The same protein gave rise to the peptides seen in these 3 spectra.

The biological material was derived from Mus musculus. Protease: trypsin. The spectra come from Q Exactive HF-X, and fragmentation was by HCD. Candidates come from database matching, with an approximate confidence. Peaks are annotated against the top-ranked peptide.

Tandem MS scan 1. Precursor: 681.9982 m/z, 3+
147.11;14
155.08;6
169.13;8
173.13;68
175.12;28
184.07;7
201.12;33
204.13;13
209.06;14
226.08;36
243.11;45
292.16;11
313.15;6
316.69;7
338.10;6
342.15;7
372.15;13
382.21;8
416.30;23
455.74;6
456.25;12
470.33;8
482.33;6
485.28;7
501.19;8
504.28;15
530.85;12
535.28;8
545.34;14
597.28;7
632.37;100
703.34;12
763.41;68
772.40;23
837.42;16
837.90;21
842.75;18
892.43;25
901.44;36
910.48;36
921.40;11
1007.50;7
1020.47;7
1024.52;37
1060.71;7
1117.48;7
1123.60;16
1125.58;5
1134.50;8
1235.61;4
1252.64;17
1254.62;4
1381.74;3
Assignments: 147.11 is y1; 416.30 is y3; 545.34 is y4; 632.37 is y5; 316.69 is y5(2+); 763.41 is y6; 382.21 is y6(2+); 910.48 is y7; 455.74 is y7(2+); 1024.52 is y8; 1123.60 is y9; 1252.64 is y10; 772.40 is y12(2+); 901.44 is y14(2+); 243.11 is b2; 372.15 is b3; 501.19 is b4; 921.40 is b7; 1020.47 is b8; 1134.50 is b9; 1007.50 is y8-NH3; 1235.61 is y10-NH3; 892.43 is y14-H2O(2+); 226.08 is b2-NH3; 1117.48 is b9-NH3; 292.16 is int YK
Rank 1: NQEEYKEVNFMSELRK [0.99]

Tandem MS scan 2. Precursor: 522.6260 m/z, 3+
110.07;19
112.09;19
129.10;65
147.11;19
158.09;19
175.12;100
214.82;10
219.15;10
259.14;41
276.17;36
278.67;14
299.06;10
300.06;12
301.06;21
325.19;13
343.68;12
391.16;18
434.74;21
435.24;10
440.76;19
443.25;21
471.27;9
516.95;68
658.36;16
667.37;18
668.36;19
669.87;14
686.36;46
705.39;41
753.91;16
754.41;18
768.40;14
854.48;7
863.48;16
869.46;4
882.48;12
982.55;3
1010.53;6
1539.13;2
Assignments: 175.12 is y1; 278.67 is y4(2+); 440.76 is y7(2+); 669.87 is y12(2+); 705.39 is y13(2+); 471.27 is b5; 686.36 is b7; 343.68 is b7(2+); 882.48 is b9; 1010.53 is b10; 158.09 is y1-NH3; 667.37 is y5-NH3; 863.48 is y7-NH3; 658.36 is a7; 854.48 is a9; 982.55 is a10; 516.95 is p-NH3(3+); 325.19 is int PVQ; 112.09 is immonium R-NH3
Rank 1: RAVSGNTPVQPQRR [0.99]

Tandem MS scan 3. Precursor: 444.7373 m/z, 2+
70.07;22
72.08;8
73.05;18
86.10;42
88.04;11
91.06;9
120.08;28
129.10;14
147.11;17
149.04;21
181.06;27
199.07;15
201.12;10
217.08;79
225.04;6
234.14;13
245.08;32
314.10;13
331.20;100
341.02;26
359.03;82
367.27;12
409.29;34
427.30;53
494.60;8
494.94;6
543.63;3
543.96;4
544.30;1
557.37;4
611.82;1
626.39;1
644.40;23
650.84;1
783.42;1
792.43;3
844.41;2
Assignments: 147.11 is y1; 234.14 is y2; 331.20 is y3; 644.40 is y6; 245.08 is b2; 129.10 is y1-H2O; 626.39 is y6-H2O; 314.10 is b3-H2O; 88.04 is a1; 217.08 is a2; 201.12 is int SL; 70.07 is immonium P; 86.10 is immonium L/I
Rank 1: DESLLPSK [0.99]

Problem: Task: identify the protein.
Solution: Targeting protein for Xklp2 (Tpx2, A2APB8).

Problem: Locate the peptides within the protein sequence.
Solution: RAVSGNTPVQPQRR (107-120), NQEEYKEVNFMSELRK (276-291), DESLLPSK (351-358).

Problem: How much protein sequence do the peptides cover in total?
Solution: The coverage comes to 38 of 745 residues, or 5%.